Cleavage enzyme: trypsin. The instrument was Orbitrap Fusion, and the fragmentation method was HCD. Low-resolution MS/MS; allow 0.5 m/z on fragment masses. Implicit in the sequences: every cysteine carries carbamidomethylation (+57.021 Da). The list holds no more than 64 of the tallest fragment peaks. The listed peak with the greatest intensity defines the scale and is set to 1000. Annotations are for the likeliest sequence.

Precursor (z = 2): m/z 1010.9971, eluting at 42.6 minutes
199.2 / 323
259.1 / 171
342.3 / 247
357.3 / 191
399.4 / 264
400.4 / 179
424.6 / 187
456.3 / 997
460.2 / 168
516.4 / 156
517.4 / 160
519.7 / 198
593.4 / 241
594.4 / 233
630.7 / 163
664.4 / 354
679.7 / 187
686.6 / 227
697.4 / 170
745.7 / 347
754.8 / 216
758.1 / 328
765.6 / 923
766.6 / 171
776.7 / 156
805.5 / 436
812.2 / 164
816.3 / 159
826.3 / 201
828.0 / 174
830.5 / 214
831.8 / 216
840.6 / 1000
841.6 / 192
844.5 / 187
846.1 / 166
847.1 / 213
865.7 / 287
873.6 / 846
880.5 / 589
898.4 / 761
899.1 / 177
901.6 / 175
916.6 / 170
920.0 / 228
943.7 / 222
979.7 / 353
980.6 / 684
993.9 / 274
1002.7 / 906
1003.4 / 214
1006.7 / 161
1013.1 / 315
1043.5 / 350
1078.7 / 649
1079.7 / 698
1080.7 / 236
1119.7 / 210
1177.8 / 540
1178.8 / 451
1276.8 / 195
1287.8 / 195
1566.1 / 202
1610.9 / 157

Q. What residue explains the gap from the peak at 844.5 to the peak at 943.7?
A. A residue mass of 99.1, that of valine (V), matches the observed gap of 99.2.

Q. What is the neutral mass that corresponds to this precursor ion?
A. The value is 2019.980 Da, the product of (m/z − 1.00728) and 2.

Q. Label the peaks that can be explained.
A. y3 at 399.4, y4 at 456.3, y5 at 593.4, y6 at 664.4, y7 at 765.6, y8 at 880.5, y9 at 979.7, y10 at 1078.7, y11 at 1177.8, y12 at 1276.8, y14^2+ at 776.7, y16^2+ at 840.6, y17^2+ at 898.4, b3 at 342.3, b7 at 745.7, b8 at 844.5, b9 at 943.7, b16^2+ at 812.2, y7 isotope at 766.6, y11 isotope at 1178.8

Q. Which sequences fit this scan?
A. LIDAGCDVVVVDTAHGHSR
Conf.: 99%
Other candidates: none found

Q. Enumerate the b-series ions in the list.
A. b3, b7, b8, b9 and b16.

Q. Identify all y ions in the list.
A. y3, y4, y5, y6, y7, y8, y9, y10, y11, y12, y14, y16 and y17.

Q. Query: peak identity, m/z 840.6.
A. That peak, m/z 840.6, is y16^2+: the last 16 residues (AGCDVVVVDTAHGHSR), charge 2+.

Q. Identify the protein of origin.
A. Inosine-5'-monophosphate dehydrogenase (guaB, A0A1S1P243), residues 245 to 263.